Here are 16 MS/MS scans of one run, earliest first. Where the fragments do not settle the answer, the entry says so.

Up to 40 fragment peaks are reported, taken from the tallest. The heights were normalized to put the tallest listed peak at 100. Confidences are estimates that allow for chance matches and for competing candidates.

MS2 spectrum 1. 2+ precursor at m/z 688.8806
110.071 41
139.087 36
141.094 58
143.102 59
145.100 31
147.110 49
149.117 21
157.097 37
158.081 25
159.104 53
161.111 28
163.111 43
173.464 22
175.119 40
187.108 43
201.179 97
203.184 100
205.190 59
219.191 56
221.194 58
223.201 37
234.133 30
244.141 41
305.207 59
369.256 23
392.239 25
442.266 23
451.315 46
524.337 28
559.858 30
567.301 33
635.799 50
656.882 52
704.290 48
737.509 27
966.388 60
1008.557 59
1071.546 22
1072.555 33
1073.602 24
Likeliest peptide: none found

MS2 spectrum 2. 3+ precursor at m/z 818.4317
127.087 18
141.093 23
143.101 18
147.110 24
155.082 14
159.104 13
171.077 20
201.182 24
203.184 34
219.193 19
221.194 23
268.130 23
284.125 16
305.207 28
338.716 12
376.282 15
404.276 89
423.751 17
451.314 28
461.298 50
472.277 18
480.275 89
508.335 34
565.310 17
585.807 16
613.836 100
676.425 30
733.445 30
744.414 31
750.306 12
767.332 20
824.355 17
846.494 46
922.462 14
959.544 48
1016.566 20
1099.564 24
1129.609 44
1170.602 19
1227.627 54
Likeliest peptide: [+304.2054]-VGP[+15.9949]P[+15.9949]GPSGNAGPP[+15.9949]GP[+15.9949]P[+15.9949]GPAGK[+304.2054] (prob. 70%)
Fragment annotation:
internal GP-CO 127.09
internal GP 155.08
internal GP[+15.9949] 171.08
internal P[+15.9949]GP 268.13
internal GP[+15.9949]P[+15.9949] 284.13
y4^2 338.72
a1 376.28
b1 404.28
y6^2 423.75
y1 451.31
b2 461.30
y7^2 480.28
y2 508.34
y9^2 565.31
y10^2 613.84
y4 676.43
y5 733.45
b5 744.41
y6 846.49
y7 959.54
y8 1016.57
b9 1099.56
y9 1129.61
b10 1170.60
b11 1227.63

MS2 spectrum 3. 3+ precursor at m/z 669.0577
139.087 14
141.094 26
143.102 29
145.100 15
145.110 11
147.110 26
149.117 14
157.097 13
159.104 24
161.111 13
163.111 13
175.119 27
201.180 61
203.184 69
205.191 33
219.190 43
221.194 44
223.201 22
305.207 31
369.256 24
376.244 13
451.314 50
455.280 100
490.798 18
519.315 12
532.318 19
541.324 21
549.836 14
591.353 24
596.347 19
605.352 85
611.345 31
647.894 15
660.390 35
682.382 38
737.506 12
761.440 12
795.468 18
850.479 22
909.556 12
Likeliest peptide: [+304.2054]-K[+304.2054]GDATQLAC[+57.0215]K[+304.2054] selected as M+1 (prob. 99%)
Modified residues: an iTRAQ 8-plex tag on the N-terminus, an iTRAQ 8-plex tag on K1, carbamidomethylation on C9 and an iTRAQ 8-plex tag on K10
Fragment annotation:
b1^2 369.26
y1 451.31
b3^2 455.28
b4^2 490.80
b5-H2O^2 532.32
b5^2 541.32
b6-H2O^2 596.35
b6^2 605.35
y2 611.35
y3 682.38
b1 737.51
y4 795.47
b3 909.56

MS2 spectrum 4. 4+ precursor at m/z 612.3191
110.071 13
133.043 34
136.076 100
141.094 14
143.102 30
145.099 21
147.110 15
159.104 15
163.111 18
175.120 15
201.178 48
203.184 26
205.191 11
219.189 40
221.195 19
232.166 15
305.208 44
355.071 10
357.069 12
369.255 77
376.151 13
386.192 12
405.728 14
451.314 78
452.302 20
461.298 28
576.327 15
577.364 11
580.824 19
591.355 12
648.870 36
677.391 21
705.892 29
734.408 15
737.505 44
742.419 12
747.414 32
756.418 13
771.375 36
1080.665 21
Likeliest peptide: [+304.2054]-K[+304.2054]PSPYDGGTYC[+57.0215]C[+57.0215]K[+304.2054] selected as M+1 (prob. 99%)
Modified residues: an iTRAQ 8-plex tag on the N-terminus, an iTRAQ 8-plex tag on K1, carbamidomethylation on C11, carbamidomethylation on C12 and an iTRAQ 8-plex tag on K13
Fragment annotation:
imm(C(cam)) 133.04
imm(Y) 136.08
b1^2 369.26
internal PYD 376.15
y3^2 386.19
y1 451.31
b3-H2O^2 452.30
b3^2 461.30
b5^2 591.36
b6^2 648.87
b7^2 677.39
b8^2 705.89
b1 737.51
b9-H2O^2 747.41
b9^2 756.42
y3 771.38

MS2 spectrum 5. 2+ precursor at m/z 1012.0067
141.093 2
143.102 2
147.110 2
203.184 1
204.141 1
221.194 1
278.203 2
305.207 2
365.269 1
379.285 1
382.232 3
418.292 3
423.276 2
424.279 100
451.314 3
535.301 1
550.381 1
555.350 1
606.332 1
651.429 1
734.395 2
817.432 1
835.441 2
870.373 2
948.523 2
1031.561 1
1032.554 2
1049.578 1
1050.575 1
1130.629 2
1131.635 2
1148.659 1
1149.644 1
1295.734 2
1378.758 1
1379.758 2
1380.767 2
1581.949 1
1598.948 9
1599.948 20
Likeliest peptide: [+304.2054]-LHQVSPADSGEYVC[+57.0215]R selected as M+1 (prob. 40%)
Fragment annotation:
b1 418.29
b2 555.35
b13-H2O^2 835.44
y7 870.37

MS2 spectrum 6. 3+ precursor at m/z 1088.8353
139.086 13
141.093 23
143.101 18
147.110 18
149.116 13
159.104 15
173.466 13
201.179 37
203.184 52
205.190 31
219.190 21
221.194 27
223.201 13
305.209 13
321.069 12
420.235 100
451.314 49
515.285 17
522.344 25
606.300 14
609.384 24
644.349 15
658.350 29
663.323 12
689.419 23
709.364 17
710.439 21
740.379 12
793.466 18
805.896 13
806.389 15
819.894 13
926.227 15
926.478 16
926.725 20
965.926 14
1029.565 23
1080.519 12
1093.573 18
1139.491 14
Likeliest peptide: [+304.2054]-DLRPQDTGQYC[+57.0215]C[+57.0215]C[+57.0215]FGDQM[+15.9949]TSAK[+304.2054] selected as M+2 (prob. 90%)
Modified residues: an iTRAQ 8-plex tag on the N-terminus, carbamidomethylation on C11, carbamidomethylation on C12, carbamidomethylation on C13, oxidation on M18 and an iTRAQ 8-plex tag on K22
Fragment annotation:
b1 420.24
y1 451.31
b6^2 515.29
y3 609.38
b9^2 658.35
b3 689.42
y4 710.44
y5-CH4SO 793.47
b11^2 819.89
b6 1029.57
y8-CH4SO 1093.57
b16^2 1139.49

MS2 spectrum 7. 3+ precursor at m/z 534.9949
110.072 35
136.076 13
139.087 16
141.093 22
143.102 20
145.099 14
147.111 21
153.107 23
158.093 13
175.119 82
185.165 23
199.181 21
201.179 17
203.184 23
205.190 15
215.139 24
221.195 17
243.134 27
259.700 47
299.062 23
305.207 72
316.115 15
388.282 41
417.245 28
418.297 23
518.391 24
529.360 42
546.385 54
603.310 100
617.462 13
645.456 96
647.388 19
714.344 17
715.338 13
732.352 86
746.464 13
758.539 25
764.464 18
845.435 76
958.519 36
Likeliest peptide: K[+304.2054]LVILEGELER (prob. 80%) or [+304.2054]-KLVILEGELER (prob. 20%)
The site of the modification is ambiguous.
Fragment annotation for the first candidate:
y1-NH3 158.09
y1 175.12
internal LE-CO 215.14
internal LE 243.13
internal EGE 316.12
y3 417.25
a2 518.39
b2 546.39
y5 603.31
a3 617.46
b3 645.46
y6-H2O 714.34
y6 732.35
b4 758.54
y7 845.44
y8 958.52

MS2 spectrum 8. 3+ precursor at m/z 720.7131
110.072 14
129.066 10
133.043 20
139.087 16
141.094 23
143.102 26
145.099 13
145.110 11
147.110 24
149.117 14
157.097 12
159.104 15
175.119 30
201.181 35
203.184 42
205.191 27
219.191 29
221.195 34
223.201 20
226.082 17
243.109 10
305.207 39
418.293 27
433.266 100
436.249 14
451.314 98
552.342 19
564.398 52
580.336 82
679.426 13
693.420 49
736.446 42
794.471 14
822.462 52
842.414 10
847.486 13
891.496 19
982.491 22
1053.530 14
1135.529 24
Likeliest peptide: [+304.2054]-QFLEC[+57.0215]AQNQGDLK[+304.2054] selected as M+1 (prob. 80%) or [+304.2054]-QFLEC[+57.0215]AQN[+0.9840]QGDLK[+304.2054] (prob. 10%)
Either deamidation, or the instrument picked a heavier isotope.
Fragment annotation for the first candidate:
imm(C(cam)) 133.04
internal QN 243.11
b1 433.27
y1 451.31
a2 552.34
y2 564.40
b2 580.34
y3 679.43
b3 693.42
y4 736.45
a4 794.47
b4 822.46
b5 982.49
b6 1053.53

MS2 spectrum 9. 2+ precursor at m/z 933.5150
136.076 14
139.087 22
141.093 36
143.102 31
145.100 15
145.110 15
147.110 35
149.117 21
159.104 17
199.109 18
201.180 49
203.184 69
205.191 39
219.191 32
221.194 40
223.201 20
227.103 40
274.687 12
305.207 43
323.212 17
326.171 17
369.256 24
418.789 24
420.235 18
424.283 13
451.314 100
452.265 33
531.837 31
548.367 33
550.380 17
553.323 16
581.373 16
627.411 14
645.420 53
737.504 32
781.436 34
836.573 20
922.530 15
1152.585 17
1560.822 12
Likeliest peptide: [+304.2054]-FTLDEQNYVK[+304.2054] selected as M+1 (prob. 99%)
Modified residues: an iTRAQ 8-plex tag on the N-terminus and an iTRAQ 8-plex tag on K10
Fragment annotation:
imm(Y) 136.08
intact tag 305.21
a1 424.28
y1 451.31
y2 550.38
b2 553.32
b4 781.44
b7 1152.59

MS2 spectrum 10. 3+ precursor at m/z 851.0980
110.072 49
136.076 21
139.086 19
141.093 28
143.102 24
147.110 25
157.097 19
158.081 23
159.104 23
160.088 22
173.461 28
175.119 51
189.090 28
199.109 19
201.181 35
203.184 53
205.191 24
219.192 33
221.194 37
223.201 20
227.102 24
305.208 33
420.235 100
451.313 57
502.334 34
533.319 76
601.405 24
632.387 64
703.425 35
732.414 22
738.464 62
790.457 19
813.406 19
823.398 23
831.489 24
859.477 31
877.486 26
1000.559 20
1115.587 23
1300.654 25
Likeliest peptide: [+304.2054]-DLVASSPEM[+15.9949]GQDFDHVTLLR selected as M+1 (prob. 75%) or [+304.2054]-DLVASSP[+15.9949]EMGQDFDHVTLLR selected as M+1 (prob. 25%)
The site of the modification is ambiguous.
Fragment annotation for the first candidate:
imm(H) 110.07
y1 175.12
internal PE 227.10
b1 420.24
y4 502.33
b2 533.32
y5 601.41
b3 632.39
b4 703.43
y6 738.46
b5 790.46
b6-H2O 859.48
b6 877.49
y8 1000.56
y9 1115.59
y11 1300.65

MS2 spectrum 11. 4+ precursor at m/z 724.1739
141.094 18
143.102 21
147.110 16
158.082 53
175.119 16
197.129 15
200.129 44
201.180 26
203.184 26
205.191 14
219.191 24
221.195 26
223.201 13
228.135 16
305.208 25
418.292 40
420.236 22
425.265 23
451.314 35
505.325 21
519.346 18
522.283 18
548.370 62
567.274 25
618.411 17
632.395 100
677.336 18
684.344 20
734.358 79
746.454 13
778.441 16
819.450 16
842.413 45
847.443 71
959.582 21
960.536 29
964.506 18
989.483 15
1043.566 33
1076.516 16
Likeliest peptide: [+304.2054]-DAGEGLLTVQILDPEGK[+304.2054]PK[+304.2054] selected as M+1 (prob. 98%)
Modified residues: an iTRAQ 8-plex tag on the N-terminus, an iTRAQ 8-plex tag on K17 and an iTRAQ 8-plex tag on K19
Fragment annotation:
internal VQ 228.14
b1 420.24
y1 451.31
y4^2 519.35
y2 548.37
y6^2 632.40
b4 677.34
b5 734.36
y8^2 746.45
a6 819.45
b6 847.44
b7 960.54
b8-H2O 1043.57

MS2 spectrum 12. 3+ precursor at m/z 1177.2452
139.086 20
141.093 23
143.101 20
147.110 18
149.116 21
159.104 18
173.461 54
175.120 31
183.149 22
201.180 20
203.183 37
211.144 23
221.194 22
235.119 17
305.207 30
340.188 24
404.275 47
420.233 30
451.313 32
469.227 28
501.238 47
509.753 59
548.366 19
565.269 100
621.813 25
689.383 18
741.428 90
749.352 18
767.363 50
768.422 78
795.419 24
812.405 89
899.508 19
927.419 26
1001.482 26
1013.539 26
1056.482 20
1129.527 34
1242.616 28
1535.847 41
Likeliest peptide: [+304.2054]-C[+57.0215]NTSPHQIPLEEYTVTGLEEN[+0.9840]AQYQFR (prob. 85%)
Modified residues: an iTRAQ 8-plex tag on the N-terminus, carbamidomethylation on C1 and deamidation on N21
Fragment annotation:
y1 175.12
internal PLE 340.19
internal PLEE 469.23
b6^2 501.24
b7^2 565.27
b8^2 621.81
b4-H2O 749.35
b4 767.36
y6 812.41
y7 927.42
b6 1001.48
y8 1056.48
b7 1129.53
b8 1242.62

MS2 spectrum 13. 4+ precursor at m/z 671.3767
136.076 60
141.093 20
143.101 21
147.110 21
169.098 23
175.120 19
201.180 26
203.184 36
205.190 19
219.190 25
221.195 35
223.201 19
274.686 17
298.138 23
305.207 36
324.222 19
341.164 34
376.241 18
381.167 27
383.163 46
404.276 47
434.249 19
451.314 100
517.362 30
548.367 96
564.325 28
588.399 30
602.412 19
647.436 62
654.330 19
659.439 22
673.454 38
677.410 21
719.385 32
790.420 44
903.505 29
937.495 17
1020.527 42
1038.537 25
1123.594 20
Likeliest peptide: [+304.2054]-VLAAN[+0.9840]EYGIGLPAETTEPVK[+304.2054] selected as M+1 (prob. 75%)
Fragment annotation:
imm(Y) 136.08
internal PAE 298.14
y3^2 324.22
b1 404.28
y1 451.31
b2 517.36
b3 588.40
y3 647.44
b4 659.44
b6 903.51
y17-H2O^2 1038.54
b8 1123.59

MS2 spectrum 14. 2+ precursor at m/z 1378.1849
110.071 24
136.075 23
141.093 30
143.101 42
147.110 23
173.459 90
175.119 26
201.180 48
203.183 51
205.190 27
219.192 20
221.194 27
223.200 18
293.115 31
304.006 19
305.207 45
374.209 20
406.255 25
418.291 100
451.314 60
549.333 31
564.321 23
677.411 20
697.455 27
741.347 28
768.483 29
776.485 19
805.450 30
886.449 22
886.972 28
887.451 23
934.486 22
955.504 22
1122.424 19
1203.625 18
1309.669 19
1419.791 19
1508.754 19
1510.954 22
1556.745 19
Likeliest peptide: [+304.2054]-LMAGQEDSNGC[+57.0215]INYEAFVK[+304.2054] selected as M+1 (prob. 80%) or [+304.2054]-LMAGQEDSN[+0.9840]GC[+57.0215]INYEAFVK[+304.2054] (prob. 5%)
Either deamidation, or the instrument picked a heavier isotope.
Fragment annotation for the first candidate:
imm(Y) 136.08
b1 418.29
y1 451.31
b2 549.33
y3 697.46
y4 768.48
b5 805.45
b6 934.49

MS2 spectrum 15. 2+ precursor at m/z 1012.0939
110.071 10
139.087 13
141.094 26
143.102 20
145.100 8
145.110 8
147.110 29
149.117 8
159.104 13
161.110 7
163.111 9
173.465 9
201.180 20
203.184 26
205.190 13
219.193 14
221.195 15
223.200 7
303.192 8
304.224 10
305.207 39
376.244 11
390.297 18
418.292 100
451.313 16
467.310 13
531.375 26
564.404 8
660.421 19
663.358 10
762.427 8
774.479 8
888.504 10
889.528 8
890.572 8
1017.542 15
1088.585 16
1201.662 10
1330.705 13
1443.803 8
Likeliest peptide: [+304.2054]-ASEAVAALDPLDLK[+304.2054] selected as M+2 (prob. 65%)
Fragment annotation:
b1 376.24
y1 451.31
y2 564.40
b4 663.36
b5 762.43

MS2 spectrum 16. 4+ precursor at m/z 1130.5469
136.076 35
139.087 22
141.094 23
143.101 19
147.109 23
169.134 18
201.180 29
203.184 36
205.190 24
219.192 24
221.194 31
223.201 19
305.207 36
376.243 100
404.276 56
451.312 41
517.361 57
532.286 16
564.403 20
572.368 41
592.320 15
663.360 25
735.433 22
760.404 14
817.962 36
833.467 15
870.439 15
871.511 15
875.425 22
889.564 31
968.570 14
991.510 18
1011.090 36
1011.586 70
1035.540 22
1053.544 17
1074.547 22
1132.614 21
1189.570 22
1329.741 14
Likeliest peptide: [+304.2054]-APVYSGSSPVSGYFVDFK[+304.2054]EEDSGEWN[+0.9840]TVNEVATANR selected as M+1 (prob. 45%) or [+304.2054]-APVYSGSSPVSGYFVDFK[+304.2054]EEDSGEWNTVN[+0.9840]EVATANR selected as M+1 (prob. 15%)
Fragment annotation for the first candidate:
imm(Y) 136.08
b1 376.24
y5 532.29
b3 572.37
b4 735.43
y7 760.40
b8-H2O 1035.54
b8 1053.54
y10 1074.55
y11 1189.57

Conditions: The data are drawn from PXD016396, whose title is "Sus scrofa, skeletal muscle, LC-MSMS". Species of origin: Sus scrofa domesticus. Recorded for this sample: run type: fraction series; strain: Duroc x Landrace x Large White crossbred; material: longissimus dorsi skeletal muscle; multiplexed diets: control (1.31% lysine), lysine deficiency (0.83% lysine), lysine rescue, pooled reference; fraction: 12. The protein sample was treated with trypsin for digestion. Spectra from Orbitrap Fusion, fragmentation method HCD.